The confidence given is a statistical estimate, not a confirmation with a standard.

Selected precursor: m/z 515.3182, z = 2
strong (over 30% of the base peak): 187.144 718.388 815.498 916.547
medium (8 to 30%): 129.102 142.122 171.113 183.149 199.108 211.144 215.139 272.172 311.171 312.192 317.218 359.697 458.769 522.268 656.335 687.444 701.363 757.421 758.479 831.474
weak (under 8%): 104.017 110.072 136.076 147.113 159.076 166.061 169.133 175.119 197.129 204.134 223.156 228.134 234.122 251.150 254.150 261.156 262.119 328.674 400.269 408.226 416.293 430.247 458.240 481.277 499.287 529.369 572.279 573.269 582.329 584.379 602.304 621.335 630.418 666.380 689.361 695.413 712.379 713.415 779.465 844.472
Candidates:
1. ITGAGTLVLGK (0.99)
Elemental formula: C46H84N12O14 | Matched intensity: 33% | Bonds covered: 9 of 10 | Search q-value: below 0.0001 | From protein: Outer membrane autotransporter barrel domain protein (Amuc_0584, B2UPE4) | Position in protein: 1002-1012 | Protein's organism: Akkermansia muciniphila | Measured neutral mass: 1028.622 Da | Stretches of unproven order: L7-V8
Ion assignments: y1+ at 147.113, y2+ at 204.134, y3+ at 317.218, y5+ at 529.369, y6+ at 630.418, y7+ at 687.444, y8+ at 758.479, y9+ at 815.498, y10+ at 916.547, b2+ at 215.139, b8+ at 713.415, y1-H2O+ at 129.102, b2-H2O+ at 197.129, b3-H2O+ at 254.150, b8-H2O+ at 695.413, a2+ at 187.144
Another precursor seems to contribute: TPIPVNFNK, charge 2, m/z 515.29; its peaks: b2+ at 199.108, y2+ at 261.156, b3+ at 312.192, y3+ at 408.226, y4+ at 522.268, y5+ at 621.335, y6+ at 718.388, y7+ at 831.474

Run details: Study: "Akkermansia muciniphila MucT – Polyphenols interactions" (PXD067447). Organism(s): Akkermansia muciniphila ATCC BAA-835. Protein digestion was performed with trypsin. Fragmentation by HCD; spectra measured on Orbitrap Exploris 480.